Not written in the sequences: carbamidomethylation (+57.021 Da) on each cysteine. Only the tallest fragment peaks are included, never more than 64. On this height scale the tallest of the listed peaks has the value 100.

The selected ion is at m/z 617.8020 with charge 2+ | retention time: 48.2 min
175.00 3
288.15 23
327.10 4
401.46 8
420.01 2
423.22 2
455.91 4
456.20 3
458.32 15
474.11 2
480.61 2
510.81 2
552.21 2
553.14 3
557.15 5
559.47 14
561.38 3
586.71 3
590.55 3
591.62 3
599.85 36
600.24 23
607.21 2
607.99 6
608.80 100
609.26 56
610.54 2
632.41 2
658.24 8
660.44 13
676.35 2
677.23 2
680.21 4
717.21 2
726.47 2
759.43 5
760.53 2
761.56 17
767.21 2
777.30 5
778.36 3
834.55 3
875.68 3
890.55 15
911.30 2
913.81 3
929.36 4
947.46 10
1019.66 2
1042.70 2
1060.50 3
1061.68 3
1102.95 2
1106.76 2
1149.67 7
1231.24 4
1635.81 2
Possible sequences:
  GGTEETTTGIIR | firm
PTMs: none
Chemical formula: C50H87N15O21
Monoisotopic mass: 1233.6201 Da
Intensity explained: 57%
Bonds covered: 8 of 11
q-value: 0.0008
Residues the ladder does not order: G1-E4
Peaks accounted for: [(175.00, "y1"), (288.15, "y2"), (327.10, "b4-H2O"), (401.46, "y3"), (456.20, "b5-H2O"), (458.32, "y4"), (474.11, "b5"), (557.15, "b6-H2O"), (559.47, "y5"), (608.80, "p-H2O^2"), (658.24, "b7-H2O"), (660.44, "y6"), (676.35, "b7"), (759.43, "b8-H2O"), (760.53, "b8-H2O 13C"), (761.56, "y7"), (777.30, "b8"), (834.55, "b9"), (890.55, "y8"), (929.36, "b10-H2O"), (947.46, "b10"), (1060.50, "b11"), (1061.68, "b11 13C")]

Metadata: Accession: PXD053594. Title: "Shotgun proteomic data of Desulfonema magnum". This one is from Desulfonema magnum str. Montpellier. enzyme=trypsin. Spectra were acquired on Bruker Daltonics amaZon series. Fragments were measured at unit resolution, so match them within 0.5 m/z.